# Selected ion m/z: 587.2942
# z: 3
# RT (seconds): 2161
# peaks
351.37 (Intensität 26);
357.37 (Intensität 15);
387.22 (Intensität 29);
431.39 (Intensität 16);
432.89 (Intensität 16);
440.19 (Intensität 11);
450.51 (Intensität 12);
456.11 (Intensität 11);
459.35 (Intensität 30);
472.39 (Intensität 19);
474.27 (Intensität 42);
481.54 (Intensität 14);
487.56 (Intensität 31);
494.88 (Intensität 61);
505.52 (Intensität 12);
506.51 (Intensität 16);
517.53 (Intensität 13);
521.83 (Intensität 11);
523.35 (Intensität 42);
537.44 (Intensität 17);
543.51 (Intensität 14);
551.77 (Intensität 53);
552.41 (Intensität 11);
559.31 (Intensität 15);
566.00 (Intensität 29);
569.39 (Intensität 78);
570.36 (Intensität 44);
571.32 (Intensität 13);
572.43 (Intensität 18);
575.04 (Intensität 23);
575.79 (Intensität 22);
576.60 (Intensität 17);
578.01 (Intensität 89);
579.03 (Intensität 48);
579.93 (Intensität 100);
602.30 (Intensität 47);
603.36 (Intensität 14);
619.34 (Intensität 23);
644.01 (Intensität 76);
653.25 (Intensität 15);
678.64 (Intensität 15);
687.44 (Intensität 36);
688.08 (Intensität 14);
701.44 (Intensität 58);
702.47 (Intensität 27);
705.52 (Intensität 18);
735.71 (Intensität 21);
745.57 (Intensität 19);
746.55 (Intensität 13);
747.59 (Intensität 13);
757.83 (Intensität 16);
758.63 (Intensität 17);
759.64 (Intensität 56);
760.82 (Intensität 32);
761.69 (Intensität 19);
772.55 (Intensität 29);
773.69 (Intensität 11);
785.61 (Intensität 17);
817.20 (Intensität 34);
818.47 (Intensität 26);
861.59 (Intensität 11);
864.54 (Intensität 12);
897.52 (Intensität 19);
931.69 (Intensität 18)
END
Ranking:
* VEHHDLSVAGLQSPDR (prob. 99%)
PTMs: none; Calculated monoisotopic mass: 1758.8649 Da; Share of listed intensity explained: 31%; Backbone bonds with an ion: 7 of 15; Organism: Mus musculus; Order not fixed by the main ion series: V1-S7, P14-R16
Matched peaks:
* 387.22 = y3
* 459.35 = b8++
* 474.27 = y4
* 494.88 = b9++
* 523.35 = b10++
* 579.93 = b11++
* 602.30 = y5
* 603.36 = y5 iso1
* 644.01 = b12++
* 687.44 = b13++
* 772.55 = y7
* 773.69 = y7 iso1
* 818.47 = b7

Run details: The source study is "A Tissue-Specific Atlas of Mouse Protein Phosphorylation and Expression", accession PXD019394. The sample is from Mus musculus. Tissue protein extracts separated by SDS-PAGE (65 µg), gel slices digested in-gel with trypsin; phosphopeptides enriched by SCX fractionation and IMAC; LC-MS/MS on LTQ-Velos-Orbitrap. Sample details: run type: fraction series; material: brain; extract: whole proteome, in-gel tryptic digest; fraction: 3. The enzyme used for digestion was trypsin. The method of fragmentation was CID. Expect fragment mass errors of up to 0.5 m/z.